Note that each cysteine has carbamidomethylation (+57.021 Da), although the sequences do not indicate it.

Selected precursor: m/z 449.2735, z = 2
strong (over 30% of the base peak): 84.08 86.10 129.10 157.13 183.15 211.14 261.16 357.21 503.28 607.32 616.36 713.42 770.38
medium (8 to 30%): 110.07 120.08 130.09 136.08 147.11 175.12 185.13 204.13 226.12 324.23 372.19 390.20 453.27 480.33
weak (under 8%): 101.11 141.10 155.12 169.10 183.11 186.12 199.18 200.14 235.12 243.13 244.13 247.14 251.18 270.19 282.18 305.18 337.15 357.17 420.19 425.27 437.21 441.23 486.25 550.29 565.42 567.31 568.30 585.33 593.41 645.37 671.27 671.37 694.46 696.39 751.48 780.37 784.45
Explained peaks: 84.08 (immonium K-NH3), 86.10 (immonium L/I), 101.11 (immonium K), 129.10 (y1-H2O+), 130.09 (y1-NH3+), 141.10 (internal AP-CO), 147.11 (y1+), 157.13 (a2+), 169.10 (internal AP), 183.15 (internal PL-CO), 185.13 (b2+), 211.14 (internal PL), 243.13 (internal IE), 244.13 (y2-NH3+), 261.16 (y2+), 282.18 (b3+), 324.23 (internal PLI), 357.17 (internal IEN), 357.21 (y6++), 372.19 (y3-H2O+), 390.20 (y3+), 453.27 (internal PLIE), 486.25 (y4-NH3+), 503.28 (y4+), 567.31 (internal PLIEN), 616.36 (y5+), 696.39 (y6-NH3+), 713.42 (y6+), 784.45 (y7+)
Proposed peptides:
* IAPLIENK (prob. 99%)
Elemental formula: C41H72N10O12
Precursor mass error: -0.7 ppm
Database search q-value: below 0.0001
Observed mass: 896.532 Da
Order not shown by the fragments: none
Probably mixed in: KYGLFDR (2+, m/z 449.74): 175.12 (y1+), 437.21 (y3+), 550.29 (y4+), 607.32 (y5+), 770.38 (y6+)

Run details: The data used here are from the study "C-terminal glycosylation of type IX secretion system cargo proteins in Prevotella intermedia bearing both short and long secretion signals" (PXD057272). Biological source: Prevotella intermedia ATCC 25611 = DSM 20706. Sample details: strain: ATCC 25611; medium: brain-heart infusion and tryptic soy broth with hemin, vitamin K and cysteine; time: 24 h growth. The sample was digested using trypsin. Mass spectrometer: Orbitrap Fusion Lumos.